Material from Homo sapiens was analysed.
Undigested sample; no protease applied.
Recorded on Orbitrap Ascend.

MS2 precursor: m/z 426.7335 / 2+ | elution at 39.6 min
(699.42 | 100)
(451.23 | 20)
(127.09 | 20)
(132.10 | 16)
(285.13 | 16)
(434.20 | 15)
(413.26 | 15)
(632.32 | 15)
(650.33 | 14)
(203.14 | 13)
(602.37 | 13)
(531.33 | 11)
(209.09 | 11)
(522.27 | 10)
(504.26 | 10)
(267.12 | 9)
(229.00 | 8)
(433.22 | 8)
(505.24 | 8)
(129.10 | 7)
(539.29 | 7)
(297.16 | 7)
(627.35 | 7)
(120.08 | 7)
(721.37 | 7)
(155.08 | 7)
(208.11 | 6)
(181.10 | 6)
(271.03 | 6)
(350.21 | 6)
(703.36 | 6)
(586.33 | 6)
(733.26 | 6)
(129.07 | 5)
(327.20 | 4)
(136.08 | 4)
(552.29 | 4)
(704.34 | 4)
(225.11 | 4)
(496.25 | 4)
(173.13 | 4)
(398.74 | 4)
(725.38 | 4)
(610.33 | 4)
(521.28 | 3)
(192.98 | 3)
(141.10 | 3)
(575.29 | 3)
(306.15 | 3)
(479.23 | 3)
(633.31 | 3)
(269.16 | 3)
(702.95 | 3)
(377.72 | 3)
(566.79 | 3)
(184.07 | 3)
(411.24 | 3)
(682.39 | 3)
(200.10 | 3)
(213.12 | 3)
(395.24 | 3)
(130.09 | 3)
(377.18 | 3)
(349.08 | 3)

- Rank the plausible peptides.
  QPPAGAQAL (99%)

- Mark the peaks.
    132.10 y1
  200.10 AGA internal
  203.14 y2
  208.11 b2-H2O
  209.09 b2-NH3
  297.16 PAGA internal
  306.15 b3-NH3
  377.18 b4-NH3
  433.22 b5-H2O
  434.20 b5-NH3
  451.23 b5
  496.25 PAGAQA internal
  504.26 b6-H2O
  505.24 b6-NH3
  522.27 b6
  627.35 y7
  632.32 b7-H2O
  650.33 b7
  703.36 b8-H2O
  704.34 b8-NH3
  721.37 b8

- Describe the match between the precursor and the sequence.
  The theoretical m/z is 426.7323, which gives an error of +2.7 ppm.

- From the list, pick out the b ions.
  b5, b6, b7 and b8.